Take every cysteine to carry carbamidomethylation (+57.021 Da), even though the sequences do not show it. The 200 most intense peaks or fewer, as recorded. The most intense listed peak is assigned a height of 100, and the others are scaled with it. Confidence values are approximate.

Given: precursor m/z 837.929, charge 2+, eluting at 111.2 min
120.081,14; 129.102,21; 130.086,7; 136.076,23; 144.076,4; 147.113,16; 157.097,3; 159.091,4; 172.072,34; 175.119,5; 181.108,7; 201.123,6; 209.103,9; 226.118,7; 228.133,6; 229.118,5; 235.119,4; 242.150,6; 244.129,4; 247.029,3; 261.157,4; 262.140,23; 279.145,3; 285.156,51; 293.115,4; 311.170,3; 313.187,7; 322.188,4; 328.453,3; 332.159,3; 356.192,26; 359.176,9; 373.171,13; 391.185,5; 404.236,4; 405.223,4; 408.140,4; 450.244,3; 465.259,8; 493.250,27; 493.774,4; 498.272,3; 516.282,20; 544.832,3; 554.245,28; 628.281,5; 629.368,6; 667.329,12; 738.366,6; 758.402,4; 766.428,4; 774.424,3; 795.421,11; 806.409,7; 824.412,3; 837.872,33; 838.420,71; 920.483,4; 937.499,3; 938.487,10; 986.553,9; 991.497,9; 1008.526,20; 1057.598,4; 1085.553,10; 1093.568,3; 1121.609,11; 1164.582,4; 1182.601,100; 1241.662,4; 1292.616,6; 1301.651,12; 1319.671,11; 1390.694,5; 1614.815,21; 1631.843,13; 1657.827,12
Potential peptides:
1. [Carbamyl]-QLAHPFSLAIYEDK, 0.90
Modifications: carbamylation on the N-terminus
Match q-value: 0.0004
Source protein: Low-density lipoprotein receptor (Ldlr, P35952)
Species: Rattus norvegicus
Residues whose order the peaks leave open: none
Fragment matches: 1182.601 y10, 285.156 b2, 172.072 b1, 554.245 y4, 493.250 b4, 356.192 b3, 136.076 immonium Y, 262.140 y2, 129.102 y1-H2O, 516.282 internal-PFSLA, 1008.526 b9, 147.113 y1, 120.081 immonium F, 373.171 y3-H2O, 1301.651 y11-H2O, 667.329 y5, 1121.609 b10, 1319.671 y11, 1085.553 y9, 938.487 y8, 991.497 b9-NH3, 209.103 internal-AH, 465.259 a4, 181.108 internal-AH-CO, 130.086 y1-NH3, 738.366 y6, 629.368 internal-PFSLAI, 201.123 internal-SL, 391.185 y3, 1390.694 y12, 144.076 a1, 244.129 y2-H2O, 408.140 internal-YED, 293.115 internal-YE, 235.119 internal-HP, 1164.582 y10-H2O, 322.188 internal-LAH, 920.483 y8-H2O, 937.499 b8, 332.159 internal-PFS, 824.412 b7

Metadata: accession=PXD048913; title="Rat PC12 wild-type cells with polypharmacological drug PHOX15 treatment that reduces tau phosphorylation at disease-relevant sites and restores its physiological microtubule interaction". Sample source (organism): Rattus norvegicus. Proteins were digested with trypsin. Acquisition instrument: Q Exactive.